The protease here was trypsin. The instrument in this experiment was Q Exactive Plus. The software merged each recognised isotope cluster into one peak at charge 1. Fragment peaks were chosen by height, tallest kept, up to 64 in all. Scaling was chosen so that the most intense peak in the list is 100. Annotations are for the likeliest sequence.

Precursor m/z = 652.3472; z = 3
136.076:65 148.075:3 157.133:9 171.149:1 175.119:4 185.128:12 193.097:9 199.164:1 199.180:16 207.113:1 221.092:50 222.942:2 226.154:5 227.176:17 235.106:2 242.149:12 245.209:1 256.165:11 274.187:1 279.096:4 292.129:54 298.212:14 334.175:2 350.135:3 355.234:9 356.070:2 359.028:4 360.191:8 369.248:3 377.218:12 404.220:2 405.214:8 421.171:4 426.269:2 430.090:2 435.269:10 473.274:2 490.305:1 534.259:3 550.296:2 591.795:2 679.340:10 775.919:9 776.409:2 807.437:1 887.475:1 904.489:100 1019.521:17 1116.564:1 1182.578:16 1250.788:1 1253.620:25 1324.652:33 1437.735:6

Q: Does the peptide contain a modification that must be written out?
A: No.

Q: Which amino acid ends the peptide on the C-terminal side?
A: Arginine [R].

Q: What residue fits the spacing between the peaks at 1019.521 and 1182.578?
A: The gap comes to 163.057. The residue that fits is tyrosine (Y), residue mass 163.063.

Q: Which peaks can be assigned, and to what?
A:
175.119 y1 +R
435.269 y3 +IF
550.296 y4 +D
679.340 y5 +E
807.437 y6 +K
404.220 y6^2
904.489 y7 +P
1019.521 y8 +D
1182.578 y9 +Y
591.795 y9^2
1253.620 y10 +A
1324.652 y11 +A
1437.735 y12 +L
775.919 y13^2 +L
221.092 b2 +YG
292.129 b3 +A
405.214 b4 +L
193.097 a2
377.218 a4
157.133 int. AL-CO
185.128 int. AL
199.180 int. LL-CO
207.113 int. AY-CO
226.154 int. PK
227.176 int. LL
235.106 int. AY
242.149 int. GAL
256.165 int. LAA
279.096 int. YD
298.212 int. ALL
350.135 int. AYD
355.234 int. GALL
369.248 int. LLAA
421.171 int. AAYD
136.076 imm. Y

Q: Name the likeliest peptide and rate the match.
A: YGALLLAAYDPKEDIFR [near certain, 99%]

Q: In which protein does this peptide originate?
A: DNA ligase (lig, A0A060HPC3), residues 457 to 473.

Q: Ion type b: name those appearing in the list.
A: b2, b3 and b4.